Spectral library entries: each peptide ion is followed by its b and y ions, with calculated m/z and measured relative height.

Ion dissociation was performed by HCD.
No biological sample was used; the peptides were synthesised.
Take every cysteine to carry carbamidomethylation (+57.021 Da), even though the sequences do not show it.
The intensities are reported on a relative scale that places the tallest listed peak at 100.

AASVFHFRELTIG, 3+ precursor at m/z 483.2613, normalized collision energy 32
143.081 100 b2
189.123 64 y2
230.114 31 b3
290.171 3 y3
329.182 10 b4
458.743 11 b8(2+)
486.767 48 y8(2+)
523.264 76 b9(2+)
560.301 42 y9(2+)
579.806 75 b10(2+)
613.309 13 b6
630.330 73 b11(2+)
653.351 53 y11(2+)
688.399 30 y6
688.870 30 y12(2+)
835.467 67 y7
972.526 55 y8
1045.521 8 b9
1119.595 43 y9
1158.605 9 b10

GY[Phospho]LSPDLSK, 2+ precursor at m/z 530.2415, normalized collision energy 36
147.113 9 y1
234.145 22 y2
280.158 2 y5(2+)
301.058 100 b2
347.229 20 y3
414.142 15 b3
462.256 8 y4
501.174 5 b4
559.309 48 y5
646.341 41 y6
713.254 1 b6
759.425 20 y7

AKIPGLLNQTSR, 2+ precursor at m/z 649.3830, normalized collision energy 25
200.139 33 b2
313.223 37 b3
493.275 40 y9(2+)
549.817 20 y10(2+)
580.382 2 b6
605.300 2 y5
613.864 1 y11(2+)
718.384 4 y6
888.490 3 y8
985.543 100 y9
1098.627 8 y10

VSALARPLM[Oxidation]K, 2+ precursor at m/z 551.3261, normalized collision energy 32
147.113 21 y1
187.108 40 b2
258.145 21 b3
294.148 14 y2
371.229 5 b4
422.757 16 y7(2+)
458.276 44 y8(2+)
478.273 2 b9(2+)
501.792 100 y9(2+)
504.285 16 y4
598.367 19 b6
660.386 16 y5
731.423 63 y6
808.504 14 b8
844.507 37 y7
915.544 53 y8
955.539 12 b9
1002.576 49 y9

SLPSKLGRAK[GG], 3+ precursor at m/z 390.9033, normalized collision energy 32
201.123 43 b2
261.156 10 y1
298.176 23 b3
393.751 22 y6(2+)
437.267 22 y7(2+)
485.793 47 y8(2+)
488.294 42 y3
545.315 55 y4
658.399 100 y5
786.494 44 y6
873.526 82 y7

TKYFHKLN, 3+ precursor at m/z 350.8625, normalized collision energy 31
133.061 77 y1
230.150 30 b2
246.145 13 y2
256.153 36 y4(2+)
329.687 27 y5(2+)
374.240 92 y3
393.213 20 b3
411.219 32 y6(2+)
475.266 26 y7(2+)
511.299 100 y4
658.367 43 y5
677.341 15 b5
821.430 19 y6

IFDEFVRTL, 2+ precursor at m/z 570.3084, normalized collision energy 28
261.160 17 b2
376.187 8 b3
389.251 10 y3
488.319 12 y4
504.761 1 b8(2+)
505.229 2 b4
513.766 2 y8(2+)
635.388 20 y5
764.430 22 y6
879.457 100 y7
907.467 2 b7
1008.515 2 b8
1026.526 36 y8

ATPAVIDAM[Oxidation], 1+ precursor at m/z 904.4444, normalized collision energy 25
166.053 2 y1
237.090 4 y2
341.182 9 b4
352.117 5 y3
440.250 50 b5
465.201 40 y4
553.334 52 b6
564.270 16 y5
668.361 25 b7
732.360 100 y7
739.398 47 b8
833.407 1 y8

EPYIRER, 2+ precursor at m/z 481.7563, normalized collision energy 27
175.119 8 y1
304.162 2 y2
368.709 4 y5(2+)
417.235 100 y6(2+)
659.351 1 b5
736.410 1 y5
788.394 5 b6

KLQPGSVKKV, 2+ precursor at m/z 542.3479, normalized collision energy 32
242.186 14 b2
246.181 51 y2
370.245 47 b3
374.276 12 y3
483.808 44 b9(2+)
617.398 7 y6
710.420 25 b7
714.451 100 y7
838.515 49 b8
842.509 8 y8
955.594 22 y9

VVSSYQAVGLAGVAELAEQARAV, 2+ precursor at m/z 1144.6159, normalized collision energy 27
345.224 11 y3
416.262 16 y4
544.320 12 y5
664.330 11 b6
673.363 20 y6
735.367 41 b7
744.400 31 y7
834.436 34 b8
857.484 16 y8
891.457 7 b9
958.515 9 y19(2+)
986.527 28 y9
1004.541 27 b10
1045.547 14 y21(2+)
1050.558 11 b21(2+)
1057.564 53 y10
1075.578 19 b11
1086.076 7 b22(2+)
1156.632 18 y11
1213.654 85 y12
1231.668 7 b13
1284.691 61 y13
1397.775 12 y14
1454.796 100 y15
1553.865 23 y16
1624.902 20 y17
1752.960 11 y18

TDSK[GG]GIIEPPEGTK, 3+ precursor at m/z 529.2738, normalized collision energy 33
147.113 5 y1
217.082 9 b2
266.142 3 y5(2+)
305.182 8 y3
314.669 25 y6(2+)
358.682 1 b6(2+)
434.225 3 y4
531.277 33 y5
546.252 2 b4
603.273 5 b5
628.330 100 y6
641.320 1 b11(2+)
716.357 29 b6
757.373 17 y7
829.441 9 b7
870.457 7 y8
958.484 2 b8
1040.562 3 y10